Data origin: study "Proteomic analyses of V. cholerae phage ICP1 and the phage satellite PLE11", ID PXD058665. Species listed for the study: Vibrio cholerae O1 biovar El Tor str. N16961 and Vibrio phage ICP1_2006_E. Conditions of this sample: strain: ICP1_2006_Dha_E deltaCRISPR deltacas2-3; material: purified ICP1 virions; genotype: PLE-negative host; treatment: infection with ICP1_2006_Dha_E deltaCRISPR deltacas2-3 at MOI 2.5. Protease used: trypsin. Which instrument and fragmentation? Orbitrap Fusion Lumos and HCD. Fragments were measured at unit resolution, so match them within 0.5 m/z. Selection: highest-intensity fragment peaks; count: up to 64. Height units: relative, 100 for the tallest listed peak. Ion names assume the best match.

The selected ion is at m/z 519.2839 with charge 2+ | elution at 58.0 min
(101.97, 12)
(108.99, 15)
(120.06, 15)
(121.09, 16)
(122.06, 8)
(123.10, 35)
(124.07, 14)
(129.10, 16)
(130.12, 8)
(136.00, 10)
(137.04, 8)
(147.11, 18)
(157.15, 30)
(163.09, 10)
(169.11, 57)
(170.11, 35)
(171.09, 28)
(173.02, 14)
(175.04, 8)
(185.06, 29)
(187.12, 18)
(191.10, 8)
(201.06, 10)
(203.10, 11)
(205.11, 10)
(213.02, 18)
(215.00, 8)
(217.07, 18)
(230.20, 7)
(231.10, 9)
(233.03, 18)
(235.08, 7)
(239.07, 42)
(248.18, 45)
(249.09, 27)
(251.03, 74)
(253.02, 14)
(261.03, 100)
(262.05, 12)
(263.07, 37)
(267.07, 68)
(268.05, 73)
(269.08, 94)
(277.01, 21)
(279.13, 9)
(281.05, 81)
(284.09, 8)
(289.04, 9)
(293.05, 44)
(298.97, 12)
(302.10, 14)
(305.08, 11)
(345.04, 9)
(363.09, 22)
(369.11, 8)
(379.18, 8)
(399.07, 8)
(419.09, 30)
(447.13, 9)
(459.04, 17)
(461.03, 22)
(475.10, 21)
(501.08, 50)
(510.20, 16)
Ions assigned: 147.11 y1; 248.18 y2; 363.09 y3; 185.06 b2; 129.10 y1-H2O; 230.20 y2-H2O; 157.15 a2; 120.06 imm. F
Sequence: IAETIFN[Deamidated]TK (75%)